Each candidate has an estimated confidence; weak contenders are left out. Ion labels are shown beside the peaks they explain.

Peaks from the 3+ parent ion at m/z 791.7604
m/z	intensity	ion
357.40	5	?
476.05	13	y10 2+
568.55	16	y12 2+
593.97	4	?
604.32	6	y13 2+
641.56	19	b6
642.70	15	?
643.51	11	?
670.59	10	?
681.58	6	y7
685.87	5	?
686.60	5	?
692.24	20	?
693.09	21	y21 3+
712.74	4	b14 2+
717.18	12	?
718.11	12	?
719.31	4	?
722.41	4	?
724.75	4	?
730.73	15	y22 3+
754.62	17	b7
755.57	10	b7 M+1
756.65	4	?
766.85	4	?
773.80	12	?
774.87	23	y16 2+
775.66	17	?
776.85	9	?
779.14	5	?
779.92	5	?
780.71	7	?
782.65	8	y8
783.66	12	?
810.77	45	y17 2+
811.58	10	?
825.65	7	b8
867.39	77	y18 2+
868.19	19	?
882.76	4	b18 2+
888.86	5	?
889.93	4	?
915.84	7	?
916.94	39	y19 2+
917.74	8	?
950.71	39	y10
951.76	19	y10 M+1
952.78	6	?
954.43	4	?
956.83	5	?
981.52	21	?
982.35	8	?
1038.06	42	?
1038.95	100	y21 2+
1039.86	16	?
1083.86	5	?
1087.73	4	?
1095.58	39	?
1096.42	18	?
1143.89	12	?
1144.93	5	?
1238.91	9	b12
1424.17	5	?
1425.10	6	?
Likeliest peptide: ALLDEVIANDLAGKPATATTGGFK
Chance of being right: 99%
Modified residues: none; Elemental formula: C105H173N27O35; Error: +0.3 ppm; Explained intensity: 53%; Bond coverage: 12 of 23; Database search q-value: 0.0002; Measured neutral mass: 2372.259 Da

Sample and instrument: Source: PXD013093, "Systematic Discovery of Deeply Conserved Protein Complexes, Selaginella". Species sampled: Selaginella moellendorffii. Conditions of this sample: run type: fraction series; material: green tissue; extract: native protein extract, size exclusion chromatography; fraction: SEC fraction 04. The protease here was trypsin. Instrument = Orbitrap Fusion Lumos. Fragment tolerance: 0.5 m/z.